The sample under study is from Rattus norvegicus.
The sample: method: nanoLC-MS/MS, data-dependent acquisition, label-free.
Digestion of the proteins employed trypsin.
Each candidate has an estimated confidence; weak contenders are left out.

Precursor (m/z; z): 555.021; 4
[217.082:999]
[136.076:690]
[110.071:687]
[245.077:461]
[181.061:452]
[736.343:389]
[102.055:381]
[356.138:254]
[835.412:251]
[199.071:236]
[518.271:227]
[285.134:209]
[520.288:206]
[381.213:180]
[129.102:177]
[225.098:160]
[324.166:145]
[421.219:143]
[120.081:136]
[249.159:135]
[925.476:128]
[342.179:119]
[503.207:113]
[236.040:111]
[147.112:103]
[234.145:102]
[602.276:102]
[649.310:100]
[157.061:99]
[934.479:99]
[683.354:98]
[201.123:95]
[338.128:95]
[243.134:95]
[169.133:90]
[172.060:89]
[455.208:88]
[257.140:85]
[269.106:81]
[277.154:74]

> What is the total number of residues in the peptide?
The peptide is 19 residues long.

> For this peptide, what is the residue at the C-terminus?
Lysine, symbol K.

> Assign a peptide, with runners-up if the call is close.
1. DENPVSHVYLEVVSMHFSK - high

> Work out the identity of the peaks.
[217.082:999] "a_2"
[136.076:690] "immonium Y"
[110.071:687] "immonium H"
[245.077:461] "b_2"
[181.061:452] "?"
[736.343:389] "y_6"
[102.055:381] "immonium E"
[356.138:254] "SMH internal"
[835.412:251] "y_7"
[199.071:236] "?"
[518.271:227] "y_4"
[285.134:209] "HF internal"
[520.288:206] "PVSHV internal"
[381.213:180] "y_3"
[129.102:177] "y_1-H2O"
[225.098:160] "SH internal"
[324.166:145] "VSH internal"
[421.219:143] "PVSH internal"
[120.081:136] "immonium F"
[249.159:135] "YL-CO internal"
[925.476:128] "?"
[342.179:119] "?"
[503.207:113] "SMHF internal"
[236.040:111] "?"
[147.112:103] "y_1"
[234.145:102] "y_2"
[602.276:102] "?"
[649.310:100] "y_5"
[157.061:99] "?"
[934.479:99] "y_8"
[683.354:98] "PVSHVY internal"
[201.123:95] "?"
[338.128:95] "SMH-H2O internal"
[243.134:95] "LE internal"
[169.133:90] "?"
[172.060:89] "?"
[455.208:88] "VSMH internal"
[257.140:85] "HF-CO internal"
[269.106:81] "MH internal"
[277.154:74] "YL internal"

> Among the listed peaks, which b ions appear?
b2.

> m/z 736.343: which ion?
The m/z 736.343 peak is y_6, meaning the last 6 residues (SMHFSK), charge 1+.

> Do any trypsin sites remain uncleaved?
No site was missed.

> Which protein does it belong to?
Complement C5 (C5, P08650), residues 95 to 113.